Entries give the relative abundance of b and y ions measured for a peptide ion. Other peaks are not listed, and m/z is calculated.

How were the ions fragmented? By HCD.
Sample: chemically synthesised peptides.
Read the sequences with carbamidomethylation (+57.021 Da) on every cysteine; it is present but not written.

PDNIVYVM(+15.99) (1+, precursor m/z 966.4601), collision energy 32
> 166.053 220 = y1
> 213.087 100 = b2
> 265.122 160 = y2
> 327.130 999 = b3
> 428.185 90 = y3
> 440.214 819 = b4
> 527.253 30 = y4
> 539.282 350 = b5
> 702.346 160 = b6
> 801.414 40 = b7

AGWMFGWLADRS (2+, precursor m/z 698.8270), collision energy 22
> 262.151 82 = y2
> 315.145 724 = b3
> 377.178 214 = y3
> 446.186 336 = b4
> 448.215 418 = y4
> 541.758 41 = y9++
> 561.299 459 = y5
> 593.254 357 = b5
> 634.798 326 = y10++
> 646.306 265 = b11++
> 650.276 163 = b6
> 663.308 61 = y11++
> 747.378 326 = y6
> 804.400 999 = y7
> 836.355 184 = b7
> 949.439 163 = b8
> 951.468 948 = y8
> 1020.476 51 = b9
> 1082.509 398 = y9
> 1135.503 31 = b10

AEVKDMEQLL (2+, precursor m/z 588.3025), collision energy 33
> 132.102 519 = y1
> 201.087 999 = b2
> 245.186 689 = y2
> 300.155 150 = b3
> 373.245 10 = y3
> 402.184 190 = b7++
> 428.250 70 = b4
> 466.213 80 = b8++
> 522.755 20 = b9++
> 543.277 350 = b5
> 674.318 420 = b6
> 803.360 869 = b7
> 876.450 90 = y7
> 931.419 809 = b8
> 975.518 80 = y8
> 1044.503 80 = b9

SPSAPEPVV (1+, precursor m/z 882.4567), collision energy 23
> 185.092 10 = b2
> 314.207 320 = y3
> 343.161 110 = b4
> 440.214 30 = b5
> 443.250 10 = y4
> 540.303 999 = y5
> 569.257 599 = b6
> 611.340 140 = y6
> 666.309 20 = b7
> 698.372 50 = y7
> 765.378 340 = b8
> 795.425 30 = y8

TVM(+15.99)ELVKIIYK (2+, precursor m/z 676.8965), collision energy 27
> 147.113 190 = y1
> 201.123 190 = b2
> 310.176 310 = y2
> 348.159 90 = b3
> 423.260 110 = y3
> 477.201 90 = b4
> 536.344 110 = y4
> 576.839 999 = y9++
> 590.285 100 = b5
> 626.373 120 = y10++
> 664.439 180 = y5
> 689.354 90 = b6
> 763.508 230 = y6
> 876.592 150 = y7
> 930.533 190 = b8
> 1005.634 250 = y8
> 1043.617 230 = b9
> 1152.670 380 = y9
> 1206.680 60 = b10

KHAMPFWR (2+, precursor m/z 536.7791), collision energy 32
> 175.119 110 = y1
> 266.161 100 = b2
> 337.198 50 = b3
> 468.239 40 = b4
> 472.732 889 = y7++
> 508.267 180 = y3
> 605.319 370 = y4
> 736.360 390 = y5
> 807.397 999 = y6
> 944.456 210 = y7

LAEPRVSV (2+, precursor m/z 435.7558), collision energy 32
> 118.086 30 = y1
> 185.128 260 = b2
> 205.118 20 = y2
> 279.174 20 = y5++
> 314.171 20 = b3
> 460.288 20 = y4
> 557.341 999 = y5
> 567.325 10 = b5
> 686.383 320 = y6
> 753.425 10 = b7
> 757.420 450 = y7

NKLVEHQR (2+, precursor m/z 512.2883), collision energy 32
> 175.119 160 = y1
> 243.145 230 = b2
> 303.178 70 = y2
> 356.229 260 = b3
> 391.219 60 = y6++
> 440.236 200 = y3
> 455.267 150 = y7++
> 569.279 320 = y4
> 668.347 919 = y5
> 781.432 999 = y6
> 849.458 30 = b7

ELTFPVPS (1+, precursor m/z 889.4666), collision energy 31
> 203.103 999 = y2
> 243.134 100 = b2
> 344.182 220 = b3
> 399.224 130 = y4
> 491.250 50 = b4
> 546.292 70 = y5
> 588.303 60 = b5

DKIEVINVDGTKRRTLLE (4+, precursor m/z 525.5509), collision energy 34
> 148.060 90 = y1
> 243.632 20 = b4++
> 244.129 110 = b2
> 261.145 30 = y2
> 357.213 90 = b3
> 358.552 20 = y9+++
> 396.895 10 = y10+++
> 406.729 10 = b7++
> 429.917 20 = y11+++
> 467.932 20 = y12+++
> 486.256 230 = b4
> 505.626 20 = y13+++
> 537.325 649 = y9++
> 585.324 559 = b5
> 594.838 639 = y10++
> 619.358 10 = y16+++
> 644.373 420 = y11++
> 698.408 70 = b6
> 701.394 999 = y12++
> 757.936 100 = y13++
> 807.470 20 = y14++
> 812.451 30 = b7

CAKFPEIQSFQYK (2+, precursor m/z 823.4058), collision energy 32
> 147.113 80 = y1
> 232.075 300 = b2
> 310.176 140 = y2
> 360.170 220 = b3
> 507.238 490 = b4
> 570.290 70 = y9++
> 585.303 90 = y4
> 672.335 150 = y5
> 707.872 80 = y11++
> 800.394 70 = y6
> 913.478 100 = y7
> 1042.520 40 = y8
> 1139.573 999 = y9
> 1286.642 290 = y10
> 1414.737 40 = y11

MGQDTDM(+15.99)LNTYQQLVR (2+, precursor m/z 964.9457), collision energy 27
> 175.119 360 = y1
> 274.187 220 = y2
> 317.128 150 = b3
> 387.271 240 = y3
> 432.155 230 = b4
> 515.330 280 = y4
> 533.202 50 = b5
> 643.389 380 = y5
> 648.229 110 = b6
> 795.265 100 = b7
> 806.452 470 = y6
> 870.915 40 = y14++
> 899.425 100 = y15++
> 907.500 500 = y7
> 908.349 100 = b8
> 1021.543 999 = y8
> 1123.439 50 = b10
> 1134.627 460 = y9
> 1281.662 270 = y10
> 1286.503 30 = b11
> 1396.689 270 = y11
> 1497.737 240 = y12
> 1612.764 220 = y13

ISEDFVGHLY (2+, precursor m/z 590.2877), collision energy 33
> 182.081 370 = y1
> 201.123 500 = b2
> 295.165 140 = y2
> 432.224 410 = y3
> 445.193 140 = b4
> 489.246 609 = y4
> 588.314 360 = y5
> 735.382 360 = y6
> 850.409 519 = y7
> 885.410 490 = b8
> 979.452 430 = y8
> 1066.484 999 = y9